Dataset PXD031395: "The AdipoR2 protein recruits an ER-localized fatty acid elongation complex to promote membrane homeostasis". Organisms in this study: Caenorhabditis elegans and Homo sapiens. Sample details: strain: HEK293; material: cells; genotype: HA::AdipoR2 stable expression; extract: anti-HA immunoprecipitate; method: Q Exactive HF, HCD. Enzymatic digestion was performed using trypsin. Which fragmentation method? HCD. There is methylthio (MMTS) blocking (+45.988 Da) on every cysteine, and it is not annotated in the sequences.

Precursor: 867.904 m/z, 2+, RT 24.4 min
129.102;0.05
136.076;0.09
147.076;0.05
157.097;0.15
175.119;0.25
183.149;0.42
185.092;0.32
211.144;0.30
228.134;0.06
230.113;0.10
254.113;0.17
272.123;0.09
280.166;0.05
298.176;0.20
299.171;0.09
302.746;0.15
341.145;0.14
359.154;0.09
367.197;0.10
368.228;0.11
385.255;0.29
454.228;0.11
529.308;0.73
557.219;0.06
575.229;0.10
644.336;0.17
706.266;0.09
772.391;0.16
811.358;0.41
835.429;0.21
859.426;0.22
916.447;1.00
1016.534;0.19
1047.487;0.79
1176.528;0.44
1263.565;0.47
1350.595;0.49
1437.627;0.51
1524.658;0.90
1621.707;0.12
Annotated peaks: 175.119 (y1 +R), 385.255 (y3 +PL), 529.308 (y5 +GS), 644.336 (y6 +D), 772.391 (y7 +Q), 859.426 (y8 +S), 916.447 (y9 +G), 1047.487 (y10 +M), 1176.528 (y11 +E), 1263.565 (y12 +S), 1350.595 (y13 +S), 1437.627 (y14 +S), 1524.658 (y15 +S), 1621.707 (y16 +P), 811.358 (y16²⁺), 211.144 (b2 +LP), 298.176 (b3 +S), 368.228 (y3-NH3), 280.166 (b3-H2O), 367.197 (b4-H2O), 454.228 (b5-H2O), 183.149 (a2), 157.097 (int PS-CO), 185.092 (int PS), 254.113 (int PSS-H2O), 272.123 (int PSS), 359.154 (int PSSS), 575.229 (int PSSSSE)
ID: LPSSSSEMGSQDGSPLR
Estimated confidence: 99%
Alternatives: none in contention
Mods: none
Formula: C69H115N21O29S
Bond coverage: 14 of 16
From protein: Glutathione hydrolase 7 (GGT7, Q9UJ14)
Location: 70-86
Neutral mass: 1733.793 Da
Stretches of unproven order: G13-S14, P15-L16